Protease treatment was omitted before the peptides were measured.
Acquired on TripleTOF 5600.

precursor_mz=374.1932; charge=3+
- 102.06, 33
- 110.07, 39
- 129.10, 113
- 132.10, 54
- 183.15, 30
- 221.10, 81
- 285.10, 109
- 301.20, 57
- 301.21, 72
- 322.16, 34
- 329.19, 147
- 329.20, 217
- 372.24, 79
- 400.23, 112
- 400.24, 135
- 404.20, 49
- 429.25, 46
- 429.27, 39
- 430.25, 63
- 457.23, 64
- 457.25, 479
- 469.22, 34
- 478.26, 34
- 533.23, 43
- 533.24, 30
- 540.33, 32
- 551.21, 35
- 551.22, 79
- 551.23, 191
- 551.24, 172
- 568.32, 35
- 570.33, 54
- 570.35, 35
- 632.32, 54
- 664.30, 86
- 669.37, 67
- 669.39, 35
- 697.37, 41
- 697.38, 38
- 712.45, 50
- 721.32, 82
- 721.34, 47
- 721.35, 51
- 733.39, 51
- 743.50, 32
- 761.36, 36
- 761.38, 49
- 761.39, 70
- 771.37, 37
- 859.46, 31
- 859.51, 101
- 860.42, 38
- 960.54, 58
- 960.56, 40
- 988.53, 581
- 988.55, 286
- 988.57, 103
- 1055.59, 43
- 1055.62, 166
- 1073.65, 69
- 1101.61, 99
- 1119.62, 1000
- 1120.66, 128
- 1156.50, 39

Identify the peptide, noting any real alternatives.
#1 RTAAGLM(ox)HTF: 99%

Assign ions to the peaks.
| m/z | ion |
|---|---|
| 404.20 | y3 |
| 551.23 | y4 |
| 664.30 | y5 |
| 721.34 | y6 |
| 322.16 | y9+++ |
| 329.19 | b3 |
| 400.23 | b4 |
| 457.25 | b5 |
| 570.33 | b6 |
| 478.26 | b9++ |
| 533.23 | y4-H2O |
| 301.20 | a3 |
| 372.24 | a4 |
| 429.25 | a5 |
| 110.07 | immonium H |